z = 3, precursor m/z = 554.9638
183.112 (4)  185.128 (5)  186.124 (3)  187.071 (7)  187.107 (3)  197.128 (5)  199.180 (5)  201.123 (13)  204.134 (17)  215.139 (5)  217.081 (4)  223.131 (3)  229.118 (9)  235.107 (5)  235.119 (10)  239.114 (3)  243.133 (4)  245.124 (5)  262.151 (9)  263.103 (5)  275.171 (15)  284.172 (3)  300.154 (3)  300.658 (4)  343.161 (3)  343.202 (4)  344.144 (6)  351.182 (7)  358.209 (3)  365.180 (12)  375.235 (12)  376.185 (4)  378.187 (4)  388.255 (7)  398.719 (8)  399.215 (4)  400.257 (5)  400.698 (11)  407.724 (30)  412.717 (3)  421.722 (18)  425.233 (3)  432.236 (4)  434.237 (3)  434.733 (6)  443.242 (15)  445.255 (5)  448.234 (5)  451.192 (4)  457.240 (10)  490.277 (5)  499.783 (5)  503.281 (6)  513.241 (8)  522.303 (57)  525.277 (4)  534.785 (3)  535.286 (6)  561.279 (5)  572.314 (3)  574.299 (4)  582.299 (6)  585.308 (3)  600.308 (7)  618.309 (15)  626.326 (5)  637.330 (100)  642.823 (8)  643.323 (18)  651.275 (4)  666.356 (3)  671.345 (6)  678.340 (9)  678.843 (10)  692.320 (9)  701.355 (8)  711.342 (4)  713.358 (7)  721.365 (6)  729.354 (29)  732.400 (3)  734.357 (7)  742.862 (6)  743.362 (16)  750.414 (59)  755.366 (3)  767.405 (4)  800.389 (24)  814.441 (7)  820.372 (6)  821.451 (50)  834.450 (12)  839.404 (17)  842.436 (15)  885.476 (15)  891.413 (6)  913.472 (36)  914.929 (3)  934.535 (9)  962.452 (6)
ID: RKEGEELAIDFLSR (99%)
Mods: none
Formula: C72H119N21O24
Precursor mass error: -2.5 ppm
Bond coverage: 8 of 13
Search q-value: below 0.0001
Protein match: YicC family protein (CT0246, Q8KFS6)
Residues: 150-163
Species: Chlorobaculum tepidum
Observed mass: 1661.870 Da
Residues the ladder does not order: R1-E5, S13-R14
Annotated peaks: y5 at 637.330 | y6 at 750.414 | y4 at 522.303 | y7 at 821.451 | b8 at 913.472 | b6 at 729.354 | b7++ at 421.722 | a8 at 885.476 | b7 at 842.436 | int(LS) at 201.123 | y3 at 375.235 | b6++ at 365.180 | b8++ at 457.240 | int(ID) at 229.118 | y8 at 934.535 | y2 at 262.151 | a6 at 701.355 | b5 at 600.308 | a7 at 814.441 | int(EG) at 187.071 | b5-H2O at 582.299 | int(DF-CO) at 235.107 | int(DF) at 263.103 | y2-NH3 at 245.124 | int(EL-CO) at 215.139 | b8-H2O++ at 448.234 | int(LA) at 185.128 | int(LS-H2O) at 183.112 | b5++ at 300.658 | int(IDF) at 376.185 | b6-H2O at 711.342 | int(EL) at 243.133 | y3-NH3 at 358.209 | y6-H2O at 732.400 | int(AID) at 300.154 | b7-H2O++ at 412.717 | a5 at 572.314

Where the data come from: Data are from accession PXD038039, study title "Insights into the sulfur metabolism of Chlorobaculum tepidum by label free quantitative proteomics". The material is from Chlorobaculum tepidum TLS. Recorded for this sample: material: whole cell lysate; time: 20 hours post incubation. Proteolysis was carried out with trypsin. The fragmentation method was HCD.